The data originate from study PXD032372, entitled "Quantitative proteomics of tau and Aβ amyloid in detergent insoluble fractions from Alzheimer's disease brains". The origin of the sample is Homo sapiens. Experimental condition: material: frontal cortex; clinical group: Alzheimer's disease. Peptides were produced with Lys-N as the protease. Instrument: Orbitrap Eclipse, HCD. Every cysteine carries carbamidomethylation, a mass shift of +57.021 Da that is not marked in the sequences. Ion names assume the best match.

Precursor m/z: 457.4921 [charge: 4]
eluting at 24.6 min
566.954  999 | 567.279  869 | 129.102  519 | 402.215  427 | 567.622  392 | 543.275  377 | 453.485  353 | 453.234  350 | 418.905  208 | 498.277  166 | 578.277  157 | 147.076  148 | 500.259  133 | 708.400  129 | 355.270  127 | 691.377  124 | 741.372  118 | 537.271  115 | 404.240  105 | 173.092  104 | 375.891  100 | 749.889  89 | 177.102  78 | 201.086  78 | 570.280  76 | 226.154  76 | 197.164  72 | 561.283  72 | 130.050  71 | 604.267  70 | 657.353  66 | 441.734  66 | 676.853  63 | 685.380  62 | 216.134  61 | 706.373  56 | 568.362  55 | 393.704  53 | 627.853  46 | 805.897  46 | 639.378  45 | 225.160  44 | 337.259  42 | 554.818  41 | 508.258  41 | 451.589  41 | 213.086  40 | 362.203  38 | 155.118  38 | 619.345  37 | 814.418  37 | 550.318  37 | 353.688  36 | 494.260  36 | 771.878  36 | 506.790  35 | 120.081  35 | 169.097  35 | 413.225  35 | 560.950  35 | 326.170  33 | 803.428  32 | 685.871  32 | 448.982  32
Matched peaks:
y8++: 506.790
y9+++: 375.891
y10++: 627.853
y10+++: 418.905
y12++: 749.889
y12+++: 500.259
y13+++: 543.275
y14+++: 566.954
y7-NH3++: 441.734
y8-NH3++: 498.277
y9-NH3++: 554.818
y10-NH3++: 619.345
y11-NH3++: 676.853
y12-NH3++: 741.372
y13-NH3++: 805.897
parent-NH3++++: 453.234
parent-NH3++++ isotope: 453.485
Peptide matches:
1. KAEEDEILNRSPRNR (99%)
Calculated mass: 1825.9395 Da | Precursor mass error: -0.1 ppm | Matched intensity: 40% | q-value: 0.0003 | Protein: Calnexin (CANX, P27824) | Residues: 573-587 | Taxon: Homo sapiens | Neutral mass: 1825.939 Da | Order taken from the database: E4-D5, L8-R15
Looks chimeric with: KLIPDPKSESKQ [z=3] - y1 147.076, b3 355.270, y3 362.203, y5 578.277, y6 706.373, y7 803.428